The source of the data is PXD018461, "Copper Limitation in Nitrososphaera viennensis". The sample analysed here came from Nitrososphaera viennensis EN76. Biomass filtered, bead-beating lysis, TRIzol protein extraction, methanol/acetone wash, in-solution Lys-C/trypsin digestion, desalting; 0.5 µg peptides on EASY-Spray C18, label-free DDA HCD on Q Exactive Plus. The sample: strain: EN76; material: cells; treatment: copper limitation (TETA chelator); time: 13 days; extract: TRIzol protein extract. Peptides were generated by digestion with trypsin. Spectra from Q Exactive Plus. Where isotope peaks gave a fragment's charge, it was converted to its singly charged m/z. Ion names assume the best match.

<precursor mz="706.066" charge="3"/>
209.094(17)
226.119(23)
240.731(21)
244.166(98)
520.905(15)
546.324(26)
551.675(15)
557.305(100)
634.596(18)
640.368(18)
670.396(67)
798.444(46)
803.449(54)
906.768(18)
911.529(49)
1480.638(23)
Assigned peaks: 244.17 y2 +PK, 557.31 y5 +ANQ, 670.40 y6 +L, 798.44 y7 +Q, 911.53 y8 +I, 803.45 b7, 226.12 int. QP
Peptide matches: {"KPLMAYVTSTLIQLANQPK": "90%"}
Molecular formula: C96H162N24O27S | Cleavages seen: 6 of 18 | Protein: DNA/RNA-binding protein Alba (albA2, A0A060HN46) | Observed mass: 2115.176 Da | Order not shown by the fragments: K1-V7, T8-L11, A15-Q17, P18-K19